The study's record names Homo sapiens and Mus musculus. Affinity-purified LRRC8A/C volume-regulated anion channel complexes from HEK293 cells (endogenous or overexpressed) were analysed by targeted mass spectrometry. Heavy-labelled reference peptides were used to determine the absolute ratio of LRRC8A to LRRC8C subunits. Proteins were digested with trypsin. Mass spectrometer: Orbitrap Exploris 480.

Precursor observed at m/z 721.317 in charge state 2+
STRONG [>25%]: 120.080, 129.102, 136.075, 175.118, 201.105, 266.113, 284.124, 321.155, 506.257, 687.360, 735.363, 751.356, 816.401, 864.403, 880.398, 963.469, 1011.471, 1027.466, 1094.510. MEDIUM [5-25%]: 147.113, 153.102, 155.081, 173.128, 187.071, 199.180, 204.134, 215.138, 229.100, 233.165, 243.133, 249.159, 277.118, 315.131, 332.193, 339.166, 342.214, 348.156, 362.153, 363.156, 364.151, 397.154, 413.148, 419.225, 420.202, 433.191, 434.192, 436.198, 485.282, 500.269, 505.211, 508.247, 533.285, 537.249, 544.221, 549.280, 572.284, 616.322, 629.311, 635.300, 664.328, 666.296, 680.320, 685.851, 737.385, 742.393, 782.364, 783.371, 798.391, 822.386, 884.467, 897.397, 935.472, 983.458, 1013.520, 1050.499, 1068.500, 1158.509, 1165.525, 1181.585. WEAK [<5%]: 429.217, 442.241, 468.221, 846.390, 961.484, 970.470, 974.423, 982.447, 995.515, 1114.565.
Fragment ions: {"175.118": "y(1)", "420.202": "y(3)", "533.285": "y(4)", "680.320": "y(5)", "751.356": "y(6)", "880.398": "y(7)", "1027.466": "y(8)", "1158.509": "y(9)", "187.071": "b(2)", "284.124": "b(3)", "616.322": "y(5)-CH4SO", "687.360": "y(6)-CH4SO", "816.401": "y(7)-CH4SO", "963.469": "y(8)-CH4SO", "1094.510": "y(9)-CH4SO", "266.113": "b(3)-H2O", "397.154": "b(4)-H2O", "544.221": "b(5)-H2O", "348.156": "int(FEA)", "433.191": "int(GPMF)", "505.211": "int(PMFE)", "120.080": "F immonium"}
Proposed sequence: EGPMFEAM[Oxidation]IMNR
Probability correct: 65%
Close rivals: EGPMFEAMIM[Oxidation]NR (confidence 30%)
The fragments leave the site open.
Measured neutral mass: 1440.619 Da